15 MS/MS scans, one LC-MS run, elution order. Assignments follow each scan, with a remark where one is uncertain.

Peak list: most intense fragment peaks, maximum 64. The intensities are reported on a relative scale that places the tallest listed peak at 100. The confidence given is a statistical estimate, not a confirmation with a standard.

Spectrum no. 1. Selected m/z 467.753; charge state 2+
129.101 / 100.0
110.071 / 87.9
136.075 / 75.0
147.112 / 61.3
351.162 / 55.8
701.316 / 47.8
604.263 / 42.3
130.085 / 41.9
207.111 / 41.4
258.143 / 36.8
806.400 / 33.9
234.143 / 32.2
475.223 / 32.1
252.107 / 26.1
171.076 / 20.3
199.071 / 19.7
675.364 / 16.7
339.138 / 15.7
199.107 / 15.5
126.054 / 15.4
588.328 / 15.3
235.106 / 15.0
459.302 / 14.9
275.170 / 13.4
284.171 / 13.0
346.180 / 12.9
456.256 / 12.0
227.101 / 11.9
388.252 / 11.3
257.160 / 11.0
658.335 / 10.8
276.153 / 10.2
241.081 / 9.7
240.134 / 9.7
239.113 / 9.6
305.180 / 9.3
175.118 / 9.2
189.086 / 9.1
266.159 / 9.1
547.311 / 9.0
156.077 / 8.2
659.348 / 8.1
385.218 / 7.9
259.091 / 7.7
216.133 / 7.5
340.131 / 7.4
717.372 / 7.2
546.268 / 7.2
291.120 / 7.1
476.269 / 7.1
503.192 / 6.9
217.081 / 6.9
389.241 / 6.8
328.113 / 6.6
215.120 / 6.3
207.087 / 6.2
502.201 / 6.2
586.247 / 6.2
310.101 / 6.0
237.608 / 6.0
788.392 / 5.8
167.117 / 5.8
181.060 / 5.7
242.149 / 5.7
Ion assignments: y1-H2O+ at 129.10 | y1-NH3+ at 130.09 | y1+ at 147.11 | y2-H2O+ at 258.14 | y2+ at 276.15 | y3+ at 389.24 | y4+ at 476.27 | b5+ at 546.27 | y5+ at 547.31 | y6-NH3+ at 658.34 | b6+ at 659.35 | y6+ at 675.36 | b7+ at 788.39 | y7+ at 806.40
Peptide candidates:
1. KMQASIEK [high]
Cleavage: one end was not made by the enzyme

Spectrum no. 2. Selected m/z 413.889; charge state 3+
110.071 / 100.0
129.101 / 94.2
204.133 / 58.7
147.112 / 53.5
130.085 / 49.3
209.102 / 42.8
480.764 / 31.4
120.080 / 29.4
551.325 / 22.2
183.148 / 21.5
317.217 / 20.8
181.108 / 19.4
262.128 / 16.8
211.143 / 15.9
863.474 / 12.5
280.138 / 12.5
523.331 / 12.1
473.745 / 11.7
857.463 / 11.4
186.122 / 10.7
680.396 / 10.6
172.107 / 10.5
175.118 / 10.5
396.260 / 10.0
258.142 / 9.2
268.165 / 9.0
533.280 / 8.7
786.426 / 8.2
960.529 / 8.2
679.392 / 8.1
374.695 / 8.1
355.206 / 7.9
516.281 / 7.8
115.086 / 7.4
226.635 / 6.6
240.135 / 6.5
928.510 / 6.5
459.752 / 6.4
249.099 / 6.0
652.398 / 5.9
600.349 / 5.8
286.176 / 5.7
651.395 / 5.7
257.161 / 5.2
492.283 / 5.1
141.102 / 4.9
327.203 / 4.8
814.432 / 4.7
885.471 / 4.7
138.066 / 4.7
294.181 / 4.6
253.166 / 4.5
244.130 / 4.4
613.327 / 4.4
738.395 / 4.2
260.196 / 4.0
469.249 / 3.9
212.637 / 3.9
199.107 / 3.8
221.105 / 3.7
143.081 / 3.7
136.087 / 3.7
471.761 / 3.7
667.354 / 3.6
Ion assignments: immonium H at 110.07 | int(AA-CO) at 115.09 | immonium F at 120.08 | y1-H2O+ at 129.10 | y1-NH3+ at 130.09 | int(AA) at 143.08 | y1+ at 147.11 | a2+ at 181.11 | int(PT) at 199.11 | b2+ at 209.10 | int(AAP) at 240.14 | b3-H2O+ at 262.13 | b3+ at 280.14 | y2+ at 294.18 | int(RPT) at 355.21 | b7++ at 374.70 | int(PSQR) at 469.25 | y8-H2O++ at 471.76 | b9++ at 473.75 | y8++ at 480.76 | y4+ at 492.28 | y9++ at 516.28 | int(PSQRPT) at 667.35 | y7+ at 863.47 | y8+ at 960.53
Peptide candidates:
1. HAAPSQRPTFK [high]
Cleavage: one end was not made by the enzyme

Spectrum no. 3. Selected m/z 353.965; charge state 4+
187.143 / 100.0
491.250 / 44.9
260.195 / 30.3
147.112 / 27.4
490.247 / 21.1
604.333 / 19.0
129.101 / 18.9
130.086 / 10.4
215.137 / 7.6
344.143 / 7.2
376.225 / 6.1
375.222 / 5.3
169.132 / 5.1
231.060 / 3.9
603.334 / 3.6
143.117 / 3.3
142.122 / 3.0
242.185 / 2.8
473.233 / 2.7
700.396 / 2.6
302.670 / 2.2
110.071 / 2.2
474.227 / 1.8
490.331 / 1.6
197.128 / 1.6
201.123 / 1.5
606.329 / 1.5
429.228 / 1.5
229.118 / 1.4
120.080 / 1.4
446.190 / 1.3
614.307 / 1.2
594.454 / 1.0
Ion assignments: none made
Peptide candidates: not identified

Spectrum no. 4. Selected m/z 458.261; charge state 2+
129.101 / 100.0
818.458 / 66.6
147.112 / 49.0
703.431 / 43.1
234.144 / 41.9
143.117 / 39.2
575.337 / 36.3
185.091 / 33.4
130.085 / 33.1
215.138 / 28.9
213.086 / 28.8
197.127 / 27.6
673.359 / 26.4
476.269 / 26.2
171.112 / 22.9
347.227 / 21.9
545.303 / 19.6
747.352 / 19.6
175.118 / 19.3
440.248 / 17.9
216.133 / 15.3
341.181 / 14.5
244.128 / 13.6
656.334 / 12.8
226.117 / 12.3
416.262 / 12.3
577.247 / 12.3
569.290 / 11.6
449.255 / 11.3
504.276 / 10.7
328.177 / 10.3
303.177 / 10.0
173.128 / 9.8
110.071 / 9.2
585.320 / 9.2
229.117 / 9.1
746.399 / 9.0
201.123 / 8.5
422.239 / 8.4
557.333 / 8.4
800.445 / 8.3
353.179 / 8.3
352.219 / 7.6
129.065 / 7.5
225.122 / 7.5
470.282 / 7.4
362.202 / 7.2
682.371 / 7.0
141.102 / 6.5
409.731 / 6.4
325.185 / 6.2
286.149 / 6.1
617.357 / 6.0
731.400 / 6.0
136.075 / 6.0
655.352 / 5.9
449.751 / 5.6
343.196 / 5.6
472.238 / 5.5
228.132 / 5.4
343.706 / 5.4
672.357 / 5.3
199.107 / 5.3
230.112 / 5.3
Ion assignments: y1-H2O+ at 129.10 | y1-NH3+ at 130.09 | y1+ at 147.11 | int(LS-CO) at 173.13 | a2+ at 185.09 | int(LS) at 201.12 | b2+ at 213.09 | y2-H2O+ at 216.13 | int(VE) at 229.12 | y2+ at 234.14 | int(DK) at 244.13 | b3+ at 341.18 | int(DKV) at 343.20 | y6-NH3++ at 343.71 | y3+ at 347.23 | y6++ at 352.22 | y7++ at 409.73 | b4-H2O+ at 422.24 | b4+ at 440.25 | precursor-H2O++ at 449.26 | int(DKVE) at 472.24 | y4+ at 476.27 | b5+ at 569.29 | y5+ at 575.34 | b6+ at 682.37 | y6+ at 703.43 | y7-H2O+ at 800.45 | y7+ at 818.46
Peptide candidates:
1. PDKVELSK [fairly high]
Cleavage: one end was not made by the enzyme

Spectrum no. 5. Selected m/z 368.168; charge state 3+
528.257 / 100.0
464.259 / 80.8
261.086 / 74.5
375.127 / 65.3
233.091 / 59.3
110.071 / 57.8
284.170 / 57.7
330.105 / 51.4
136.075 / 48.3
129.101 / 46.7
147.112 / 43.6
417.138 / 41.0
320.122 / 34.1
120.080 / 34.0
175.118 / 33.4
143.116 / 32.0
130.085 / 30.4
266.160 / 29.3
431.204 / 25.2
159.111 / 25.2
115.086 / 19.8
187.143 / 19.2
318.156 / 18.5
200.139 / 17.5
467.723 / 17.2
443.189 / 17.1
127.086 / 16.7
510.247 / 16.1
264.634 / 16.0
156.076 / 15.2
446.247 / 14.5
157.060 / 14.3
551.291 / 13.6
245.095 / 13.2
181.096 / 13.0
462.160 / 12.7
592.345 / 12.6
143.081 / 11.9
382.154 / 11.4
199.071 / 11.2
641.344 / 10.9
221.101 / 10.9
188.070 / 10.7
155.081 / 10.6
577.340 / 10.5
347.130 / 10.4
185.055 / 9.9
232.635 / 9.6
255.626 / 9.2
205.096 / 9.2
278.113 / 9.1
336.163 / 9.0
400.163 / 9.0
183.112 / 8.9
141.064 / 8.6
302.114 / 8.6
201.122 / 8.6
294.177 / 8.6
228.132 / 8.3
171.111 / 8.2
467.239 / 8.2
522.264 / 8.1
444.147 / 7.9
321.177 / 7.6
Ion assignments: immonium H at 110.07 | y1-H2O+ at 129.10 | y1-NH3+ at 130.09 | immonium Y at 136.08 | y1+ at 147.11 | a2+ at 157.06 | b2+ at 185.06 | y4-CH4SO++ at 232.64 | y4++ at 264.63 | y2-H2O+ at 266.16 | y2+ at 284.17 | a3+ at 320.12 | y5++ at 321.18 | b3-H2O+ at 330.11 | int(N(-17.03)YN) at 375.13 | int(PM(+15.99)H) at 382.15 | y3+ at 431.20 | b4-H2O+ at 444.15 | b4+ at 462.16 | y4-CH4SO+ at 464.26 | y4-H2O+ at 510.25 | y4+ at 528.26 | y5-CH4SO+ at 577.34 | y5+ at 641.34
Peptide candidates:
1. SN(-17.03)YNLPM(+15.99)HK [low]
2. SNYN(-17.03)LPM(+15.99)HK [very low]

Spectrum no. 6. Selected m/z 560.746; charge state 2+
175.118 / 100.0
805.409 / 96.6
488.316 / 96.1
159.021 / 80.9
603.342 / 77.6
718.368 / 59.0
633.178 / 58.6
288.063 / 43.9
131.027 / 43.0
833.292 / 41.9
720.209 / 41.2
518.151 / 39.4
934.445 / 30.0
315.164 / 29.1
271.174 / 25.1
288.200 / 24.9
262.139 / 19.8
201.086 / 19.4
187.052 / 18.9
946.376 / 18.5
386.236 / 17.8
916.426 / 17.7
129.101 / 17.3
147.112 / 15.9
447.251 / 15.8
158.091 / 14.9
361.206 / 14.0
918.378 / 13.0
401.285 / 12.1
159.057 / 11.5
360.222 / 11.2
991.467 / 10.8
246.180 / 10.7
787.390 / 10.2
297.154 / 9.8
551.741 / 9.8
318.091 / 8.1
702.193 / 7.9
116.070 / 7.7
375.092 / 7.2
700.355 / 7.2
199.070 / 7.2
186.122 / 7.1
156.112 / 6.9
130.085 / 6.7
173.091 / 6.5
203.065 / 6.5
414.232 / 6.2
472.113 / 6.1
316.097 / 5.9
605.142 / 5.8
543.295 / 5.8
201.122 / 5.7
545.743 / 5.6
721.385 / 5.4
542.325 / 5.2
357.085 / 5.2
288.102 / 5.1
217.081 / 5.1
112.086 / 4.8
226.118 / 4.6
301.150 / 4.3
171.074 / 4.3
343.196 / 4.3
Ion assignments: immonium R-NH3 at 112.09 | y1-NH3+ at 158.09 | int(E(-18.01)S-CO) at 171.07 | y1+ at 175.12 | b2-H2O+ at 187.05 | int(E(-18.01)S) at 199.07 | int(SI) at 201.12 | int(SD) at 203.07 | y2-NH3+ at 271.17 | a3+ at 288.10 | y2+ at 288.20 | b3+ at 316.10 | int(SDD) at 318.09 | y3+ at 401.29 | y4+ at 488.32 | b5+ at 518.15 | precursor-H2O++ at 551.74 | y5+ at 603.34 | b6+ at 633.18 | y6-H2O+ at 700.36 | b7-H2O+ at 702.19 | y6+ at 718.37 | b7+ at 720.21 | y7-H2O+ at 787.39 | b8+ at 833.29 | y8+ at 916.43 | a9+ at 918.38 | b9+ at 946.38
Peptide candidates:
1. M(+15.99)GE(-18.01)SDDSILR [low]

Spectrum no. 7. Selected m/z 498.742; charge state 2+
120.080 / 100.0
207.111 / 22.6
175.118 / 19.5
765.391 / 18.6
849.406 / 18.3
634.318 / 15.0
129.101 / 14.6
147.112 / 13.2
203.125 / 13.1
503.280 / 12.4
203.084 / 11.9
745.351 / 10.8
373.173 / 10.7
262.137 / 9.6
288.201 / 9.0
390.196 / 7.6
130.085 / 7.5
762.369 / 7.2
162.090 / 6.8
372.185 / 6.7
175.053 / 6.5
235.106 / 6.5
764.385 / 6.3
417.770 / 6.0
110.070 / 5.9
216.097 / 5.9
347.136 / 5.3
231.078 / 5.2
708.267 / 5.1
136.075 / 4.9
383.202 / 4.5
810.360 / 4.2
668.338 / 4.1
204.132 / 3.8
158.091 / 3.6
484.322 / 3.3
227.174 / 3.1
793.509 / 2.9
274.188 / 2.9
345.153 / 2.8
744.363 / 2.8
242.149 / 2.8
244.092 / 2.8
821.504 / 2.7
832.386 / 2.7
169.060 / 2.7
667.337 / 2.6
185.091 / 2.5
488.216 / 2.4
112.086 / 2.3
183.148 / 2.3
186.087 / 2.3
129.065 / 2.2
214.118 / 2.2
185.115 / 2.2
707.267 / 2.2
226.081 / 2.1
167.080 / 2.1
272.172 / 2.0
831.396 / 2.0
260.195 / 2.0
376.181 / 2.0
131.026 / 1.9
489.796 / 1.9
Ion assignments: immonium F at 120.08 | y1-H2O+ at 129.10 | y1-NH3+ at 130.09 | y1+ at 147.11 | a2+ at 207.11 | int(SQ) at 216.10 | b2+ at 235.11 | int(LQ) at 242.15 | int(QD) at 244.09 | y2+ at 262.14 | b3-H2O+ at 345.15 | int(SQM) at 347.14 | y3-H2O+ at 372.19 | y3-NH3+ at 373.17 | y3+ at 390.20 | int(MLQD) at 488.22 | y4+ at 503.28 | y5+ at 634.32 | y6-H2O+ at 744.36 | y6-NH3+ at 745.35 | y6+ at 762.37 | y7-H2O+ at 831.40 | y7-NH3+ at 832.39 | y7+ at 849.41
Peptide candidates:
1. FSQMLQDK [high]

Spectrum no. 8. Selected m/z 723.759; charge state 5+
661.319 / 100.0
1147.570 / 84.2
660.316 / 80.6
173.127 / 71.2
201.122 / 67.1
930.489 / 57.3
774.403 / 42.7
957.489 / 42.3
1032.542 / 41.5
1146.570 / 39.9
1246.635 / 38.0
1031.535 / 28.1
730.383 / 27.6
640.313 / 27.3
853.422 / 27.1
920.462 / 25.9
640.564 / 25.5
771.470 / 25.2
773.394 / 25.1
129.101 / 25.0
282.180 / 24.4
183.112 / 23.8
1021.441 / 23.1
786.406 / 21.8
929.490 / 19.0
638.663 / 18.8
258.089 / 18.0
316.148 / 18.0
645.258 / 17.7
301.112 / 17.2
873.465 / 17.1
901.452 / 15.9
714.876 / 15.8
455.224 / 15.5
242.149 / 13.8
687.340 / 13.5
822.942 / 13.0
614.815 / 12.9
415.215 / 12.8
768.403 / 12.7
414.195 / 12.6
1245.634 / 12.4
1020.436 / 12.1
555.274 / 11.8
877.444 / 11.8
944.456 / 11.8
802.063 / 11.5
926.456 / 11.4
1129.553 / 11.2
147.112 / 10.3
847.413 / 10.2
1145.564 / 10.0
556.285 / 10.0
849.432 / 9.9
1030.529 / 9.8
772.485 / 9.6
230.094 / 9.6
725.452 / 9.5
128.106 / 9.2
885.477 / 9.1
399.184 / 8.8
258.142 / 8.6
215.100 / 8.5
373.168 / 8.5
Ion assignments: y1-H2O+ at 129.10 | y1+ at 147.11 | b3+ at 242.15 | y19+++ at 638.66 | y14++ at 730.38 | y16++ at 822.94 | y25+++ at 853.42 | y8+ at 885.48 | b11-H2O+ at 926.46 | b11+ at 944.46 | y19++ at 957.49 | y12-H2O+ at 1245.63
Peptide candidates:
1. GALTGGTEVSALPC(+57.02)TTNAPGN(+0.98)GKPVGSPHVVTSHQSK [fairly high]

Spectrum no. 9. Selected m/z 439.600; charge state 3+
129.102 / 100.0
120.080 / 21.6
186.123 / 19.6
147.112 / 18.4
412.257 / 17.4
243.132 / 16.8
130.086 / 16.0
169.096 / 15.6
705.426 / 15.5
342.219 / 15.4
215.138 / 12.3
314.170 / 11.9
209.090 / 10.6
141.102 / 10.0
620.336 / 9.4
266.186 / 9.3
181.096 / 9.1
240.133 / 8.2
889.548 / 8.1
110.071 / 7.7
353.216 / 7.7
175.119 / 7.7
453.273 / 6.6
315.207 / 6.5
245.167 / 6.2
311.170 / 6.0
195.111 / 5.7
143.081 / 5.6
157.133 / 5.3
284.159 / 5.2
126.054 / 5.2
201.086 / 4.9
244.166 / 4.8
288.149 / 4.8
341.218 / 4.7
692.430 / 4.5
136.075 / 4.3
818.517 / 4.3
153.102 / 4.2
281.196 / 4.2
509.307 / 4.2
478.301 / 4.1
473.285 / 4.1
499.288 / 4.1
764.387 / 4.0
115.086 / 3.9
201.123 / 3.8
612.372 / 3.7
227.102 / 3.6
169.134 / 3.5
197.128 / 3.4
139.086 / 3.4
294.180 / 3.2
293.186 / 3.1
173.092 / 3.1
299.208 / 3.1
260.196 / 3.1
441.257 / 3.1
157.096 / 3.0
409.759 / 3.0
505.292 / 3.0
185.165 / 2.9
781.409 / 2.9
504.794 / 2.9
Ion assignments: y1-H2O+ at 129.10 | y1-NH3+ at 130.09 | b3-H2O++ at 141.10 | y1+ at 147.11 | b2-NH3+ at 169.10 | b2+ at 186.12 | y2-NH3+ at 201.12 | b3-H2O+ at 281.20 | int(IT(-18.01)P) at 294.18 | b3+ at 299.21 | int(LEA) at 314.17 | y3+ at 315.21 | y7++ at 353.22 | y8++ at 409.76 | y4+ at 412.26 | b9++ at 453.27 | b5+ at 499.29 | y5+ at 509.31 | b6+ at 612.37 | y7+ at 705.43 | y8+ at 818.52 | y9+ at 889.55
Peptide candidates:
1. GKLEAIIT(-18.01)PPPAK [fairly high]

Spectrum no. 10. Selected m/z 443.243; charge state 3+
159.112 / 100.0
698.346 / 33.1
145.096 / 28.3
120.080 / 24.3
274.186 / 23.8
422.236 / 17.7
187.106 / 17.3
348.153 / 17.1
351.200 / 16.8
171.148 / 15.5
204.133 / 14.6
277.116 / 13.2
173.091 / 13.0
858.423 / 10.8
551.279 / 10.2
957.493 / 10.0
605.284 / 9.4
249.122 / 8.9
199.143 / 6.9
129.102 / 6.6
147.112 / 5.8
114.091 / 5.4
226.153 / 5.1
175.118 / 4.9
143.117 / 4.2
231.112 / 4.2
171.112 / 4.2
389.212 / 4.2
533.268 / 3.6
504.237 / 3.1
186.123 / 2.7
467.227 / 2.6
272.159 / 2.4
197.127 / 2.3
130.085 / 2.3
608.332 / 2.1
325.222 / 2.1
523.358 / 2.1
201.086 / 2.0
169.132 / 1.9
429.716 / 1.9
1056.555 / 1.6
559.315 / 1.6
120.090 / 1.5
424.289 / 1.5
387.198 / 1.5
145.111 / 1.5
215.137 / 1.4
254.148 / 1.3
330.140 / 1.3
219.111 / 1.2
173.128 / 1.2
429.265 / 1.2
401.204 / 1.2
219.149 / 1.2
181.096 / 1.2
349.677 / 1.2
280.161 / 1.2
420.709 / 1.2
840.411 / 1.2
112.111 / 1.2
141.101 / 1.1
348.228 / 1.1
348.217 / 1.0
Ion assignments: a2+ at 145.10 | b2+ at 173.09 | y1+ at 175.12 | b3-H2O+ at 254.15 | b3+ at 272.16 | y2+ at 274.19 | y3+ at 389.21 | y7++ at 401.20 | y8-H2O++ at 420.71 | y8++ at 429.72 | y4+ at 504.24 | y5+ at 605.28 | y8-H2O+ at 840.41 | y8+ at 858.42 | y9+ at 957.49 | y10+ at 1056.56
Peptide candidates:
1. TAVVVGT(-18.01)ITDDVR [fairly high]

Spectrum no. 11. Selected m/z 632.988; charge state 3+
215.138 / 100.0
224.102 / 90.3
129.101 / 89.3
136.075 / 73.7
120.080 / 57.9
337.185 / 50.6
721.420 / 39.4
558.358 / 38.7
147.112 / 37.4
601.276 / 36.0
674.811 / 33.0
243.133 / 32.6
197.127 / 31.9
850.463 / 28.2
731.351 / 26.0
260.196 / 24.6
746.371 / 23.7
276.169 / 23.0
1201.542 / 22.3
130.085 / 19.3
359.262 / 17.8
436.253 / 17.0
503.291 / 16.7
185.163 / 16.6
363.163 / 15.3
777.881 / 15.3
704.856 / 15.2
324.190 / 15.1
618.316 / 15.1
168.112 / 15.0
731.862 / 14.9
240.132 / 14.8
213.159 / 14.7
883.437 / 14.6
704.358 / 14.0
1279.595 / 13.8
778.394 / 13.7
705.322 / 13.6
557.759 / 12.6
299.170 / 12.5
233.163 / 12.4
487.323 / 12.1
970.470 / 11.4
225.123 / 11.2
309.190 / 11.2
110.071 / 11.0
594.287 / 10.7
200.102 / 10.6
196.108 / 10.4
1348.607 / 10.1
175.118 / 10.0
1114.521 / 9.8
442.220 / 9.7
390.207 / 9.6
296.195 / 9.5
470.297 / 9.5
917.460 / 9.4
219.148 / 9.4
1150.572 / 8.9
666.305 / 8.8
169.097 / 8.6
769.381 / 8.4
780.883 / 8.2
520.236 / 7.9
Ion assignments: immonium F at 120.08 | y1-H2O+ at 129.10 | y1-NH3+ at 130.09 | immonium Y at 136.08 | y1+ at 147.11 | int(LV-CO) at 185.16 | int(AQ) at 200.10 | int(LV) at 213.16 | a2+ at 215.14 | b2-H2O+ at 225.12 | b2+ at 243.13 | y2+ at 260.20 | int(FK) at 276.17 | int(AQV) at 299.17 | b5++ at 309.19 | b3-H2O+ at 324.19 | y3+ at 359.26 | int(YAQ) at 363.16 | y4-NH3+ at 470.30 | y4+ at 487.32 | int(FKED) at 520.24 | y5+ at 558.36 | y12++ at 704.36 | y12++ 13C at 704.86 | b12++ at 705.32 | y6+ at 721.42 | y13-NH3++ at 769.38 | y13++ at 777.88 | y7+ at 850.46 | y10+ at 1150.57 | y11+ at 1279.60
Peptide candidates:
1. ELVFKEDGQEYAQVIK as its M+1 isotope [low]
2. ELVFKEDGQ(+0.98)EYAQVIK [very low]

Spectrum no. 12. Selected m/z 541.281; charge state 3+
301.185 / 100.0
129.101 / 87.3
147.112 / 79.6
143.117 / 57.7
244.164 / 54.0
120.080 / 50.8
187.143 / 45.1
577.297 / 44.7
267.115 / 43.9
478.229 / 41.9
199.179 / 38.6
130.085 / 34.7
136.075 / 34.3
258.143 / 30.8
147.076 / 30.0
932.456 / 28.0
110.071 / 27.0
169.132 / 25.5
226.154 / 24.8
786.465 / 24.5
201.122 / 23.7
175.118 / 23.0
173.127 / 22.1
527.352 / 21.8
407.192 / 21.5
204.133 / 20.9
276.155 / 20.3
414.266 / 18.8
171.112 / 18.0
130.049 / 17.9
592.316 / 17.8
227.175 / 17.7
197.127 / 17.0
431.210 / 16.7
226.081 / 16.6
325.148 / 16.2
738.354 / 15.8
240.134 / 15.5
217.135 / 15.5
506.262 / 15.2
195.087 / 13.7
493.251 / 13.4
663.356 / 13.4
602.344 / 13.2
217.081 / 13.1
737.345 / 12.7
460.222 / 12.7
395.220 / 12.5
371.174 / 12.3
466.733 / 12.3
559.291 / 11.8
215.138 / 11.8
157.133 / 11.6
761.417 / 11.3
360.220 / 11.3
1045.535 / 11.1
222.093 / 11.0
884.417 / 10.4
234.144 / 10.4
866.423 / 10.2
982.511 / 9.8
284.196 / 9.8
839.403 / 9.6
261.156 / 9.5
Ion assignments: immonium H at 110.07 | y1-H2O+ at 129.10 | y1-NH3+ at 130.09 | a2+ at 143.12 | y1+ at 147.11 | b2+ at 171.11 | y2-H2O+ at 258.14 | y2+ at 276.16 | int(ALV) at 284.20 | y3+ at 407.19 | b9++ at 431.21 | y4-H2O+ at 460.22 | b10++ at 466.73 | y4+ at 478.23 | b5+ at 493.25 | y5-H2O+ at 559.29 | y5+ at 577.30 | b6+ at 592.32 | b7+ at 663.36 | y7+ at 761.42 | b10+ at 932.46 | b11+ at 1045.54
Peptide candidates:
1. GLGHQVAT(-18.01)DALVAMEK [low]
2. GLGHQVATD(-18.01)ALVAMEK [very low]

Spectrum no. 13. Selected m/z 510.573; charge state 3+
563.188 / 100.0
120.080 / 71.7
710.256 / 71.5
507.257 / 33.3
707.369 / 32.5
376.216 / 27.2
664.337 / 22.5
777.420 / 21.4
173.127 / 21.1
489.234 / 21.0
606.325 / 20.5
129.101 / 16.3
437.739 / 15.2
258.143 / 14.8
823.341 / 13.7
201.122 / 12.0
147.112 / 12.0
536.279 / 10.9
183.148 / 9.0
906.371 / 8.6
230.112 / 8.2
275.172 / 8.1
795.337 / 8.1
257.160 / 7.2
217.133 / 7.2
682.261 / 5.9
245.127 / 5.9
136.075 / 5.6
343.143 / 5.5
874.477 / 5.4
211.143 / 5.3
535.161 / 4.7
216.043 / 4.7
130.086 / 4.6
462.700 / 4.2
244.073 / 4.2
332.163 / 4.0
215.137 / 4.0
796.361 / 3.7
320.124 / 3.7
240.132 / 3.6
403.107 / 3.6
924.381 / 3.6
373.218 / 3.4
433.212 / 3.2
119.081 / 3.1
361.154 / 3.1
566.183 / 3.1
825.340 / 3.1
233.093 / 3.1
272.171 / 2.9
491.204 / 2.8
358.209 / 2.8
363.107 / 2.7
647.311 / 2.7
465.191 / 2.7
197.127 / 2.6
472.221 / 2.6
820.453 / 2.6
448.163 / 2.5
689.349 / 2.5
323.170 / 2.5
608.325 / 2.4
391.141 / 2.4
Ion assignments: immonium F at 120.08 | y1-H2O+ at 129.10 | y1-NH3+ at 130.09 | y1+ at 147.11 | int(TV-CO) at 173.13 | int(LT-H2O) at 197.13 | int(TV) at 201.12 | int(LT) at 215.14 | int(TQ) at 230.11 | int(MT) at 233.09 | b2-H2O+ at 244.07 | y4-H2O++ at 245.13 | y2-H2O+ at 257.16 | y2-NH3+ at 258.14 | y2+ at 275.17 | int(TVM) at 332.16 | int(MTQ-H2O) at 343.14 | y3-H2O+ at 358.21 | int(MTQ) at 361.15 | y3+ at 376.22 | b3-H2O+ at 391.14 | int(TVMT) at 433.21 | b4-H2O+ at 448.16 | y4+ at 507.26 | b5+ at 563.19 | y5+ at 606.33 | a6+ at 682.26 | y6+ at 707.37 | b6+ at 710.26 | y7+ at 820.45 | b7+ at 823.34 | b8-H2O+ at 906.37 | b8+ at 924.38
Peptide candidates:
1. M(+15.99)NFGD(-18.01)FLTVMTQK [low]

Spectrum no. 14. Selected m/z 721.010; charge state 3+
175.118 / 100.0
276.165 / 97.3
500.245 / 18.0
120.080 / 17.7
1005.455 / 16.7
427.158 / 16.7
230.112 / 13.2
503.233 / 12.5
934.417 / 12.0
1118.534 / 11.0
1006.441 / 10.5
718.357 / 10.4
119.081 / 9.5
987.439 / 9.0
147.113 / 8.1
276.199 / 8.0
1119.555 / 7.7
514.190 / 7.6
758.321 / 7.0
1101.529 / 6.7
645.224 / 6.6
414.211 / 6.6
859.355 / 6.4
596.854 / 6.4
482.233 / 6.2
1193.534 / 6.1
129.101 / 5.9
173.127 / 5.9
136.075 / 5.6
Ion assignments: immonium F at 120.08 | y1+ at 175.12 | b2+ at 230.11 | y2+ at 276.17 | y3+ at 427.16 | b5-H2O+ at 482.23 | b5+ at 500.25 | y4+ at 514.19 | y5+ at 645.22 | b7+ at 718.36 | y6+ at 758.32 | y7+ at 859.36 | b9+ at 934.42 | b10-H2O+ at 987.44 | b10+ at 1005.46 | b11-NH3+ at 1101.53 | b11+ at 1118.53
Peptide candidates:
1. TQGNVFATDAILATLMSC(+47.98)TR [fairly high]

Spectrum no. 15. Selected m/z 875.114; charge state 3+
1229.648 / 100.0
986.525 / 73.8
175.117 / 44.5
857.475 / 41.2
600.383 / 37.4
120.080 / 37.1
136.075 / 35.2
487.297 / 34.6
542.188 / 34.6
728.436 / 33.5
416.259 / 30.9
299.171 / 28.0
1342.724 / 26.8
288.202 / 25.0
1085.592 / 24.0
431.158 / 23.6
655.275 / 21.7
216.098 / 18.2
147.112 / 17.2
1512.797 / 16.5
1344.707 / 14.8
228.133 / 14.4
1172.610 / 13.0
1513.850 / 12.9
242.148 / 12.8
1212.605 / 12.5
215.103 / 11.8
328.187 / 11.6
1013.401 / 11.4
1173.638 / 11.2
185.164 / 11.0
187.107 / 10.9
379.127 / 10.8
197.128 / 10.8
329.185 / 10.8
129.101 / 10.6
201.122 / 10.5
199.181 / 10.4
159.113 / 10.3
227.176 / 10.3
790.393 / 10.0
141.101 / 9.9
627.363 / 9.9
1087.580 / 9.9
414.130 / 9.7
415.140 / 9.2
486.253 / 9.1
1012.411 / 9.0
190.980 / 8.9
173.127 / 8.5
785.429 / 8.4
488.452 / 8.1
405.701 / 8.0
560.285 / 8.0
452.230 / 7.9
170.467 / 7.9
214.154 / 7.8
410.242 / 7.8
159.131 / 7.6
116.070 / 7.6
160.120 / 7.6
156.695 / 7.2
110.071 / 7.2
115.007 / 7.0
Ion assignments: immonium Y at 136.08 | int(SV-CO) at 159.11 | int(LS-CO) at 173.13 | y1+ at 175.12 | int(SV) at 187.11 | int(LI-CO) at 199.18 | int(LS) at 201.12 | int(QL-CO) at 214.15 | int(SQ) at 216.10 | int(LI) at 227.18 | int(VQ) at 228.13 | int(QL) at 242.15 | y2+ at 288.20 | int(IQG) at 299.17 | int(C(+47.98)VQ) at 379.13 | b3+ at 414.13 | y3+ at 416.26 | y4+ at 487.30 | b4+ at 542.19 | y5+ at 600.38 | b5+ at 655.28 | y6+ at 728.44 | y7+ at 857.48 | y8+ at 986.53 | y9+ at 1085.59 | y10+ at 1172.61 | y11-NH3+ at 1212.61 | y11+ at 1229.65 | y12+ at 1342.72
Peptide candidates:
1. YC(+47.98)VQLSQIQGLIGSVEEQLAQLR [fairly high]

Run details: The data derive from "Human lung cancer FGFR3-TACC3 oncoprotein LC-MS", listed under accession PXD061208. Sampled organism(s): Homo sapiens. RIPA lysis, anti-FLAG M2 bead immunoprecipitation, FASP trypsin digestion; nanoLC (C18, 60 min gradient) on Orbitrap Exploris 480 with FAIMS (-40/-60 V), DDA HCD, label-free. Enzyme used for proteolysis: trypsin. Acquired on Orbitrap Exploris 480 with HCD.